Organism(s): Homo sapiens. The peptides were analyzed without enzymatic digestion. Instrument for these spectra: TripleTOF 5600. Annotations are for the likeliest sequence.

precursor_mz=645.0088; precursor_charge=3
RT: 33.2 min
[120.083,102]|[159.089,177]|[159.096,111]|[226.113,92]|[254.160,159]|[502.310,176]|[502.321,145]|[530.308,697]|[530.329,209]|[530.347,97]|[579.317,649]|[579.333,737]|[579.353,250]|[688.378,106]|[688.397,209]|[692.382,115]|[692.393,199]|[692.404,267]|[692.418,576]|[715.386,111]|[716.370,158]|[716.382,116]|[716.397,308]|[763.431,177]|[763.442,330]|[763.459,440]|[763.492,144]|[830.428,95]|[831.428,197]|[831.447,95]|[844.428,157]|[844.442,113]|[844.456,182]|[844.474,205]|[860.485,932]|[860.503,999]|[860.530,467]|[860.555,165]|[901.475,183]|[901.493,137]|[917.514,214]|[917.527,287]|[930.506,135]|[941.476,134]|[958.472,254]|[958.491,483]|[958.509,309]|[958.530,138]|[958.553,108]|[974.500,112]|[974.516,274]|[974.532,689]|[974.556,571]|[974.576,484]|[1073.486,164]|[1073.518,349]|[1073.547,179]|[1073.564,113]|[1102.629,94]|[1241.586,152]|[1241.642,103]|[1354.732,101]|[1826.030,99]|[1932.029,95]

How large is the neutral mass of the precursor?
Evaluating 3 × (m/z − 1.00728) gives 1932.005 Da.

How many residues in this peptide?
It has 17 residues.

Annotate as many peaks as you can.
y5 = 579.317, y6 +L = 692.404, y7 +A = 763.442, y8 +P = 860.503, y9 +G = 917.514, y10 +G = 974.532, y11 +Q = 1102.629, b6 = 831.428, b9 +QGG = 1073.518, b11 +PA = 1241.586, b12 +L = 1354.732, b16 2+ = 901.475, b7-H2O = 941.476, int PRLY = 530.308, int PRLYW = 716.382, int PRLYWQ = 844.442, imm(F) = 120.083, imm(W) = 159.089

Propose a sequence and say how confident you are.
DPRLYWQGGPALGRSFL
Confidence in the match: 99%

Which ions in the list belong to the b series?
b6, b9, b11, b12 and b16.